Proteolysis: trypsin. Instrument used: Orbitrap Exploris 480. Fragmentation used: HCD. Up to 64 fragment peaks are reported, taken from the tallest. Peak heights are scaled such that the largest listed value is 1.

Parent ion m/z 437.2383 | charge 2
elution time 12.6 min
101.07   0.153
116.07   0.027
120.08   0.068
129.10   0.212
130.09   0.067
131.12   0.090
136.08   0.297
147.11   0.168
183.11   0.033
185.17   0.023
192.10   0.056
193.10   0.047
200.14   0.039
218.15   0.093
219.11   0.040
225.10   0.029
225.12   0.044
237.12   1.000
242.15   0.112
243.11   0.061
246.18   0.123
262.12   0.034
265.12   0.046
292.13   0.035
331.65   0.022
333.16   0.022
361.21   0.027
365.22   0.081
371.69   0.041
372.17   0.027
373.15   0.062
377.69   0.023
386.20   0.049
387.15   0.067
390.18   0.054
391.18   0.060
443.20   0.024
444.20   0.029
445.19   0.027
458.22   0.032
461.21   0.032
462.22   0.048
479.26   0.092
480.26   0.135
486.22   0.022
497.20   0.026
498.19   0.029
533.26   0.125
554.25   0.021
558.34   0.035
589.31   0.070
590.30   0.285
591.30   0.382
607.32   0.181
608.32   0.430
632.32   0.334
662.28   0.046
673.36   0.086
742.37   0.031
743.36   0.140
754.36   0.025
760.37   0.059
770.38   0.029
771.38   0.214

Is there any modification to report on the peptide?
No, nothing to report.

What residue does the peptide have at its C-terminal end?
Lysine (K).

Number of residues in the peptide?
8 amino acid residues.

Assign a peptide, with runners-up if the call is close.
IQVGDDVK
Confidence: 0.99

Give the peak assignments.
147.11: y1
246.18: y2
361.21: y3
533.26: y5
632.32: y6
242.15: b2
129.10: y1-H2O
130.09: y1-NH3
458.22: y4-H2O
742.37: y7-H2O
743.36: y7-NH3
371.69: y7-H2O^2
225.12: b2-NH3
387.15: VGDD internal
101.07: imm. Q
Another precursor seems to contribute: TYQNFAK, charge 2, m/z 436.22; its peaks: y2 218.15, b2 265.12, y3 365.22, y4 479.26, y5 607.32, y6 770.38